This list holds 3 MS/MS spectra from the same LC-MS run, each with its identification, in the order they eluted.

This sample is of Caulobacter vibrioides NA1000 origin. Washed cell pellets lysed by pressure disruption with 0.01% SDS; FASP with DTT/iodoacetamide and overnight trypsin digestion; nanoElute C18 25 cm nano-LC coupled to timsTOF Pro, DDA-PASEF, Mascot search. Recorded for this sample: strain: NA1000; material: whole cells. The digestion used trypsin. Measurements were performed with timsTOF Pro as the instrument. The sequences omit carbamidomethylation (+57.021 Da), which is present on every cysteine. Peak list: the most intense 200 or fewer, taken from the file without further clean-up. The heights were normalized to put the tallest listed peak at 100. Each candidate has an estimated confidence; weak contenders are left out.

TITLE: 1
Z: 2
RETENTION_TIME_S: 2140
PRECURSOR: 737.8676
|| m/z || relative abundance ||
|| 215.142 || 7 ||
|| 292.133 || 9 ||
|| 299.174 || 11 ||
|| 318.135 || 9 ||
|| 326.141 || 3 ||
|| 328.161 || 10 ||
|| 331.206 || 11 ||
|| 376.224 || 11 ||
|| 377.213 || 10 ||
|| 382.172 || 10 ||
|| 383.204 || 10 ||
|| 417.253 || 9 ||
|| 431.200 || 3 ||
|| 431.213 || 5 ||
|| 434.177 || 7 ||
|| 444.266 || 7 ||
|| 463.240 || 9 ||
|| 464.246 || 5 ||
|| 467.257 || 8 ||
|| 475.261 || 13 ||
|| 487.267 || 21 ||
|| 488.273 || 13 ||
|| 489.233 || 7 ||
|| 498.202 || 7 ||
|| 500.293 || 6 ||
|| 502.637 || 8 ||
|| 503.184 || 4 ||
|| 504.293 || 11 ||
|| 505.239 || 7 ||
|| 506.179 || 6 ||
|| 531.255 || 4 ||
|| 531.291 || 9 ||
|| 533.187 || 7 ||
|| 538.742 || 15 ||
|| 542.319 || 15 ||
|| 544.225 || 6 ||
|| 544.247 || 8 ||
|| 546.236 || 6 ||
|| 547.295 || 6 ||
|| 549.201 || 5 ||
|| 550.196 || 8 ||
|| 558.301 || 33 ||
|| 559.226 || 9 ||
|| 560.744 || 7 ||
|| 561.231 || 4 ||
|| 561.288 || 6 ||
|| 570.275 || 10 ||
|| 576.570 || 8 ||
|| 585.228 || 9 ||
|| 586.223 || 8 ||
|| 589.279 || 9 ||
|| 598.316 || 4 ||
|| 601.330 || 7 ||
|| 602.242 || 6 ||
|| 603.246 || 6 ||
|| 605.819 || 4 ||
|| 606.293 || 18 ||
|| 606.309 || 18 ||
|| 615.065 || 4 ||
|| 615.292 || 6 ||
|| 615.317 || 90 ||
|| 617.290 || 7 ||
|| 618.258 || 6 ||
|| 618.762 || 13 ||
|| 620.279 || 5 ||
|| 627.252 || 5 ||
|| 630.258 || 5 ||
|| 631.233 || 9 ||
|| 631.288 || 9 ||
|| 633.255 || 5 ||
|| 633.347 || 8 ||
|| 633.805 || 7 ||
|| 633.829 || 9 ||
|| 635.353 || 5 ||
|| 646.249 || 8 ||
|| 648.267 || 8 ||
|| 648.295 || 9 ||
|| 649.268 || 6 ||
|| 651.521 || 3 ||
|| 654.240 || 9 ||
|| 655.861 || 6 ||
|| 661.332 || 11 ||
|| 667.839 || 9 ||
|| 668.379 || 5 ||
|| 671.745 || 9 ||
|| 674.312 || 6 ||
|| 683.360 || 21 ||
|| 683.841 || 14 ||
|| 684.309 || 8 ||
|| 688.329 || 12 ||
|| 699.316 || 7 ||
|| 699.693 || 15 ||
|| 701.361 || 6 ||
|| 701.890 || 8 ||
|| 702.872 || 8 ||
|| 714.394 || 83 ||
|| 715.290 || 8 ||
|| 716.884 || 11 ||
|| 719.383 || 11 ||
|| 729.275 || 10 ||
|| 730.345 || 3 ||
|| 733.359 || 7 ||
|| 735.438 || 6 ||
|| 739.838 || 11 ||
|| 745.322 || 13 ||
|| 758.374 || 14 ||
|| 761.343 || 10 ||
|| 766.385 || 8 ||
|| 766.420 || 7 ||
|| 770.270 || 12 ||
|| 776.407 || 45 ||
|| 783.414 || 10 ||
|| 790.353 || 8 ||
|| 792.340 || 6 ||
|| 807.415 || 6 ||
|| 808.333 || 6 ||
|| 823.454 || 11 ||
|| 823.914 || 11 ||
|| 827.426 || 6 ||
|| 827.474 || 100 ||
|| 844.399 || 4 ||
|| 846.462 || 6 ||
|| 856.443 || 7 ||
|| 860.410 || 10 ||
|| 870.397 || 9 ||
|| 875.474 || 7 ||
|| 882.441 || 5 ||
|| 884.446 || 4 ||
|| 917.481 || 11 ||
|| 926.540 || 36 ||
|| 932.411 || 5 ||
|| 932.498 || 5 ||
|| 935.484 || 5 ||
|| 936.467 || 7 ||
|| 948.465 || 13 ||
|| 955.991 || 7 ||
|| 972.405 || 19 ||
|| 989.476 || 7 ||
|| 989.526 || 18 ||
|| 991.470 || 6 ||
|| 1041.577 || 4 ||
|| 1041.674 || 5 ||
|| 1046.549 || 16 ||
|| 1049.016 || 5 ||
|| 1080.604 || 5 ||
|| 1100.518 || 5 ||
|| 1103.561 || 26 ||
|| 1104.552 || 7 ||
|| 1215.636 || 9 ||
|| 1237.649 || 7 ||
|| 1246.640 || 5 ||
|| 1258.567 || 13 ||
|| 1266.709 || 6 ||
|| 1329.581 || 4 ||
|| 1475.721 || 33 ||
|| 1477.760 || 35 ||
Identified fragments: 292.133 [a3]; 487.267 [y5]; 488.273 [y5 M+1]; 549.201 [b5]; 558.301 [y6]; 615.317 [y7]; 630.258 [b6-H2O]; 631.233 [b6-NH3]; 648.267 [b6]; 649.268 [b6 M+1]; 714.394 [y8]; 761.343 [b7]; 827.474 [y9]; 860.410 [b8]; 926.540 [y10]; 1041.577 [y11]
ID: DGFNDVIVGAGPSAR - fairly confident, 90%
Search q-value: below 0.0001

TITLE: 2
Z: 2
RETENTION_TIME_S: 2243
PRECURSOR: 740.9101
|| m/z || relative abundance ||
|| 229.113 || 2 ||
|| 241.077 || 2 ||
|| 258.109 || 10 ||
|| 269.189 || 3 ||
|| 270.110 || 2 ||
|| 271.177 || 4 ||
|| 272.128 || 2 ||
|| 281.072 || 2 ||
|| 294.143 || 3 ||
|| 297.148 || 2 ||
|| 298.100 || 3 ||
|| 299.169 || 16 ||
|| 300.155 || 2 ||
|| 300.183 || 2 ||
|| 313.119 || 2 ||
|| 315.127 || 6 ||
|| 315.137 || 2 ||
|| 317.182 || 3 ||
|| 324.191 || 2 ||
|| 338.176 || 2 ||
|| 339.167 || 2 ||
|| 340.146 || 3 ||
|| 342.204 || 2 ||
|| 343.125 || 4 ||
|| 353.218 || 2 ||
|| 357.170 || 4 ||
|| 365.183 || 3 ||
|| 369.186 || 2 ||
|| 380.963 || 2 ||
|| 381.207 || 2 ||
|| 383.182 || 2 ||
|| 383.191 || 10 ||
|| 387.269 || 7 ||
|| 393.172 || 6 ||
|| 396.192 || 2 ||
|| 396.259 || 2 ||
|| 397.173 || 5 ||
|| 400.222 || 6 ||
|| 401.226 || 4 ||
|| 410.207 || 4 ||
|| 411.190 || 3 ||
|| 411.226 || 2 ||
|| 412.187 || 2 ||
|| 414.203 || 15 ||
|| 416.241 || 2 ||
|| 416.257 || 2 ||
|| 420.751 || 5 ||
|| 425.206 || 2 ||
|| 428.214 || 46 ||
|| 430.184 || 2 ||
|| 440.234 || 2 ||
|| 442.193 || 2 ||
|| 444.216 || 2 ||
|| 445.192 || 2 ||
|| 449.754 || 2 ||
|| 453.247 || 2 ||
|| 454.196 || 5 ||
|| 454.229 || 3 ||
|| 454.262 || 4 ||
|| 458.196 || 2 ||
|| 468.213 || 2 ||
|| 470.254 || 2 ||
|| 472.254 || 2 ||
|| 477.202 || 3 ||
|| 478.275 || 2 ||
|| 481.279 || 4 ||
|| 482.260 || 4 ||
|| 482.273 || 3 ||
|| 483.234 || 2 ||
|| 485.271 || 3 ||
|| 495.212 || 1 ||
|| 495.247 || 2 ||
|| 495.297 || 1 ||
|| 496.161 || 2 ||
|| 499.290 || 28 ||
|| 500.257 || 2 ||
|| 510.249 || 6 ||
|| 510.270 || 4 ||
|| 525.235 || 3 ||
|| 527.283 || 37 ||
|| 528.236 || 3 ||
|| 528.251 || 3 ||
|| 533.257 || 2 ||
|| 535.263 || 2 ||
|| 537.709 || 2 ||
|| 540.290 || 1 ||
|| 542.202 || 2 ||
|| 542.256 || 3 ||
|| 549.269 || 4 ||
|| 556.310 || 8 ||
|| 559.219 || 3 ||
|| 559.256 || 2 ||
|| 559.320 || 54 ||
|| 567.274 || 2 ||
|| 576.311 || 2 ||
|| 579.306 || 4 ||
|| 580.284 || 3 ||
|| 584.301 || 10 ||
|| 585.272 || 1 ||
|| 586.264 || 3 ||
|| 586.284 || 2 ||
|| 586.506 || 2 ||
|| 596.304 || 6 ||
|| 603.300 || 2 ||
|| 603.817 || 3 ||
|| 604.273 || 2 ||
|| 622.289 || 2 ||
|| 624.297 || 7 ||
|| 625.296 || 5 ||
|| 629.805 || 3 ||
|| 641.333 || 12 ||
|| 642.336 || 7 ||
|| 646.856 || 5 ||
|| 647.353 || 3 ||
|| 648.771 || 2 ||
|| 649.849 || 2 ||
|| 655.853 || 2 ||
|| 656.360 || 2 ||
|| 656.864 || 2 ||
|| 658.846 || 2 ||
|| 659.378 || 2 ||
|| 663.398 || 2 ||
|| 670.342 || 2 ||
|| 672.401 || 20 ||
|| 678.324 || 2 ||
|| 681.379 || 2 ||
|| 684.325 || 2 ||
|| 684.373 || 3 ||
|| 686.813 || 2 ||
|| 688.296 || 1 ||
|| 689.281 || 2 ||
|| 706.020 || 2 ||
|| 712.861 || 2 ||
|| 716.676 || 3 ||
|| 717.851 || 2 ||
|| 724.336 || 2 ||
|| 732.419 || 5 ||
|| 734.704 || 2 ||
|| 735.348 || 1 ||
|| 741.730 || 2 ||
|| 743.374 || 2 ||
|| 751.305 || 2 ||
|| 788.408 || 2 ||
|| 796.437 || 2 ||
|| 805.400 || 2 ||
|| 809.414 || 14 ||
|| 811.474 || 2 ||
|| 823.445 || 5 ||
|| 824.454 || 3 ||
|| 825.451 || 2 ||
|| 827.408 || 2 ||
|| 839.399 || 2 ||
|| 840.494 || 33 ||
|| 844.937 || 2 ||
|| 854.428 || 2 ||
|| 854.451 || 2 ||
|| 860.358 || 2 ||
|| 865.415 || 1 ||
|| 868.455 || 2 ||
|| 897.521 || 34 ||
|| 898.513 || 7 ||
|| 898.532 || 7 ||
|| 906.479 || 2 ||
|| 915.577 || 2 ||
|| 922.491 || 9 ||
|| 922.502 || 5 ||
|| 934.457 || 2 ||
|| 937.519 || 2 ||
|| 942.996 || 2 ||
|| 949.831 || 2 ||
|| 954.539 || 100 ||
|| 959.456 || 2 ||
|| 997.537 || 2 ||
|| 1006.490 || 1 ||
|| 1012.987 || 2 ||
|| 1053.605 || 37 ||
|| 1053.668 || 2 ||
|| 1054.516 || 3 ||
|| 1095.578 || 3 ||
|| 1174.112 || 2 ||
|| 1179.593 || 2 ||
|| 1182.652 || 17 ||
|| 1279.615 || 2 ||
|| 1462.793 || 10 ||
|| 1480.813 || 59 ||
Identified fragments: 258.109 [internal-QE]; 271.177 [a3]; 299.169 [b3]; 315.127 [internal-GQE]; 387.269 [y3]; 400.222 [a4]; 410.207 [b4-H2O]; 411.190 [b4-NH3]; 420.751 [y8²⁺]; 428.214 [b4]; 454.229 [internal-PAIGD]; 485.271 [y4-NH3]; 499.290 [a5]; 510.249 [b5-NH3]; 527.283 [b5]; 556.310 [a6]; 559.320 [y5]; 567.274 [b6-NH3]; 584.301 [b6]; 624.297 [b7-NH3]; 625.296 [b7-NH3 M+1]; 641.333 [b7]; 642.336 [b7 M+1]; 646.856 [y13-H2O²⁺]; 647.353 [y13-H2O²⁺ M+1]; 655.853 [y13²⁺]; 656.360 [y13²⁺ M+1]; 656.864 [y13²⁺ M+2]; 672.401 [y6]; 684.373 [y14²⁺]; 809.414 [b9]; 840.494 [y8]; 897.521 [y9]; 898.532 [y9 M+1]; 922.502 [b10]; 937.519 [y10-NH3]; 954.539 [y10]; 1053.605 [y11]; 1182.652 [y12]; 1480.813 [prec]
ID: LGQEVGGPAIGDLVR - confident, 99%
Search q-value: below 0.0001

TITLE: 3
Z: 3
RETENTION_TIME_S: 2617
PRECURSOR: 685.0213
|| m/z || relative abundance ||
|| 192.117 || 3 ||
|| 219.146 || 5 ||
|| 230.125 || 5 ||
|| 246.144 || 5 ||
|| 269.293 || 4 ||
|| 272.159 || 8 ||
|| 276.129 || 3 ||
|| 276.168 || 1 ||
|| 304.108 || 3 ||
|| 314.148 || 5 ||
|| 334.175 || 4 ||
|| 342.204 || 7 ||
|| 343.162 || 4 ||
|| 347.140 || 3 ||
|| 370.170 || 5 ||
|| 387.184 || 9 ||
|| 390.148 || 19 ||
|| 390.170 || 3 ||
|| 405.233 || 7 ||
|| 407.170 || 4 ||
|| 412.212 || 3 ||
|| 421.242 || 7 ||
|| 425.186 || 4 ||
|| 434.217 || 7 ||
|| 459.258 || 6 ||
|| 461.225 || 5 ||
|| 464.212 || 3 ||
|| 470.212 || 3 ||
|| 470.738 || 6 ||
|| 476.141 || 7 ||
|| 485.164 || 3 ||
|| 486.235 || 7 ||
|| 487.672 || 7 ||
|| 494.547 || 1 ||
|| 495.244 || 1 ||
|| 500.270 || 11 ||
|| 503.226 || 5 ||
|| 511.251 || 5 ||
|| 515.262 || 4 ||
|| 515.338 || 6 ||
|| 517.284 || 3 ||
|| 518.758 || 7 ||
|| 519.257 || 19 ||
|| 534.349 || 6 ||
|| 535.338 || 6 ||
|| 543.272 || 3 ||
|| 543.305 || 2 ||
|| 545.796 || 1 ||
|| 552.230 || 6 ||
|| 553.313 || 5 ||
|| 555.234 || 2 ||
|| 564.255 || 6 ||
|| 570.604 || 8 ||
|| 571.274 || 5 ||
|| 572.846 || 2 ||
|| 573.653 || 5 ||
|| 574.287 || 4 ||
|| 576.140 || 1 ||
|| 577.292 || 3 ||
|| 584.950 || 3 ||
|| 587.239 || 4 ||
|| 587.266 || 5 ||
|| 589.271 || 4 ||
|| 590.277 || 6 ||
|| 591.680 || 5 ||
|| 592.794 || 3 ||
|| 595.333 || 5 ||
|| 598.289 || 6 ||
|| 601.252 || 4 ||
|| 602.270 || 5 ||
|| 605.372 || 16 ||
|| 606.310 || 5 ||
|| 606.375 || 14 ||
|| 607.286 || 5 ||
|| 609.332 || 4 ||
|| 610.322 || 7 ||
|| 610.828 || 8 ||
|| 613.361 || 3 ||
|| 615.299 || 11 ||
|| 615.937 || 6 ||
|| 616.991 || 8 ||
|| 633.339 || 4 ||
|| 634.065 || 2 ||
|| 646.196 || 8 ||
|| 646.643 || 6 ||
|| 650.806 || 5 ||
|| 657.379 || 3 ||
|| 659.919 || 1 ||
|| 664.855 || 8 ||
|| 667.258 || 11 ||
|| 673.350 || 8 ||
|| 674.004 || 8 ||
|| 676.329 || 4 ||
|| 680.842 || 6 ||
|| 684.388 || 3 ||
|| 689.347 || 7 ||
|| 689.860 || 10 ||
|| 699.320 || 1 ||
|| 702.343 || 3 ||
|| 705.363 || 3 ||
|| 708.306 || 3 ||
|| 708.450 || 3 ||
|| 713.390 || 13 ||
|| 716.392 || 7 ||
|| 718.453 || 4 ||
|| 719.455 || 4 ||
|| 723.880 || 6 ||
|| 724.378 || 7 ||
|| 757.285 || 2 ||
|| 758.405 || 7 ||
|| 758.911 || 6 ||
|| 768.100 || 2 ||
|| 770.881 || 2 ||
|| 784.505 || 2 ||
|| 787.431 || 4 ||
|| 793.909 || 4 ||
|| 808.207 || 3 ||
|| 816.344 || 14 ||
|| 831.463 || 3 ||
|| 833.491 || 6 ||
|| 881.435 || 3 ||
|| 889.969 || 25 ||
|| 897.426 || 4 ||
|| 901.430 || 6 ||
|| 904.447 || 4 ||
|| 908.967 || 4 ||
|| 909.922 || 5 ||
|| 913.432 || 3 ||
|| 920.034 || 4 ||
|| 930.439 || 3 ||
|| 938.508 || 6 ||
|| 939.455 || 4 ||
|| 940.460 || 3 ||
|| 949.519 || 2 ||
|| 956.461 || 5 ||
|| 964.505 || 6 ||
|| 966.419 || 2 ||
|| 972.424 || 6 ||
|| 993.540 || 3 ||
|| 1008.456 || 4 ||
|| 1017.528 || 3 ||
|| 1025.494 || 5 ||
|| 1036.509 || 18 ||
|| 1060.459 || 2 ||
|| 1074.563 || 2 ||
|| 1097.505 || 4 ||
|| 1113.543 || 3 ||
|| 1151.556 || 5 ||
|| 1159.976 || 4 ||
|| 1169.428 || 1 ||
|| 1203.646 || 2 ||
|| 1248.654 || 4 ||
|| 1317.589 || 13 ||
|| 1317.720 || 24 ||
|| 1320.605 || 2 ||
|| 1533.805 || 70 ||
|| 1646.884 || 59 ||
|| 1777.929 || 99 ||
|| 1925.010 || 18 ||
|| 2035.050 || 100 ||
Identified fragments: 276.129 [b2]; 343.162 [internal-QVD]; 390.148 [b3-NH3]; 407.170 [b3]; 503.226 [b4-NH3]; 534.349 [y4]; 589.271 [b5-H2O]; 602.270 [b10-NH3²⁺]; 605.372 [y5]; 607.286 [b5]; 610.322 [y10²⁺]; 610.828 [y10²⁺ M+1]; 718.453 [y6]; 723.880 [y12²⁺]; 724.378 [y12²⁺ M+1]; 758.405 [y13-H2O²⁺]; 758.911 [y13-H2O²⁺ M+1]; 833.491 [y7]; 881.435 [b15-H2O²⁺]; 1317.589 [b11-H2O]; 1533.805 [y13]; 1646.884 [y14]; 1777.929 [y15]; 1925.010 [y16]
ID: QFMLSQVDRDDLALFVR - confident, 99%
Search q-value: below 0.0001
Looks chimeric with: AFADTGLLDIPPAAHAWMR, 3+, precursor 685.01. Ions: 676.329 [b7]; 939.455 [y8]; 1017.528 [b10]; 1036.509 [y9]